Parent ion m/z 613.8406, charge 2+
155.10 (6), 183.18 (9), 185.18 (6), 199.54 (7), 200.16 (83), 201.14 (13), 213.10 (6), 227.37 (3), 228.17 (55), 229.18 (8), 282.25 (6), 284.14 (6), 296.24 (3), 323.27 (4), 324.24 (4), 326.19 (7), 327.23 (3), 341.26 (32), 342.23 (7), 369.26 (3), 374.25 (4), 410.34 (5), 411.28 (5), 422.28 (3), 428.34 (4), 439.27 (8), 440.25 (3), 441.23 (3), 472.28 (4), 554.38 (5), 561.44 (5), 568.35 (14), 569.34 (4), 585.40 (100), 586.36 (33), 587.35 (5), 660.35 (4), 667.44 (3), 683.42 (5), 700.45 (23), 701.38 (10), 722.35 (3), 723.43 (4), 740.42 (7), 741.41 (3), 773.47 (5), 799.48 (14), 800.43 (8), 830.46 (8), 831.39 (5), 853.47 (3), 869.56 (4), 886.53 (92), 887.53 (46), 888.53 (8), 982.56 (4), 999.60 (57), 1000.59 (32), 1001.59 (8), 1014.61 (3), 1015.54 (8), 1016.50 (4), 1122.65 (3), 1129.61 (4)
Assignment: NLISVDPNNLK [secure]
Mods: none
Molecular formula: C53H91N15O18
Calculated monoisotopic mass: 1225.6667 Da
Error: -0.0 ppm
Measured neutral mass: 1225.667 Da
Peak annotations: 200.16 -> a2 | 228.17 -> b2 | 323.27 -> b3-H2O | 324.24 -> b3-NH3 | 341.26 -> b3 | 374.25 -> y3 | 410.34 -> b4-H2O | 411.28 -> b4-NH3 | 428.34 -> b4 | 568.35 -> y5-NH3 | 569.34 -> y5-NH3 iso1 | 585.40 -> y5 | 586.36 -> y5 iso1 | 683.42 -> y6-NH3 | 700.45 -> y6 | 701.38 -> y6 iso1 | 722.35 -> b7-NH3 | 799.48 -> y7 | 800.43 -> y7 iso1 | 853.47 -> b8 | 869.56 -> y8-NH3 | 886.53 -> y8 | 887.53 -> y8 iso1 | 982.56 -> y9-NH3 | 999.60 -> y9 | 1000.59 -> y9 iso1

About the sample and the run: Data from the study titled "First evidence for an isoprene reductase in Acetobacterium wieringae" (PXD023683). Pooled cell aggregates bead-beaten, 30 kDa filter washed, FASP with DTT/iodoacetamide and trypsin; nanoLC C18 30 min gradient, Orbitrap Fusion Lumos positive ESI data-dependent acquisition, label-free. Conditions of this sample: organism: enrichment culture (Acetobacterium wieringae and Comamonas sp.); material: cells; medium: H2/bicarbonate minimal medium; treatment: isoprene; time: 10 days. Cleavage enzyme: trypsin. How were the spectra acquired? On Orbitrap Fusion Lumos, using HCD. Fragments were measured at unit resolution, so match them within 0.5 m/z.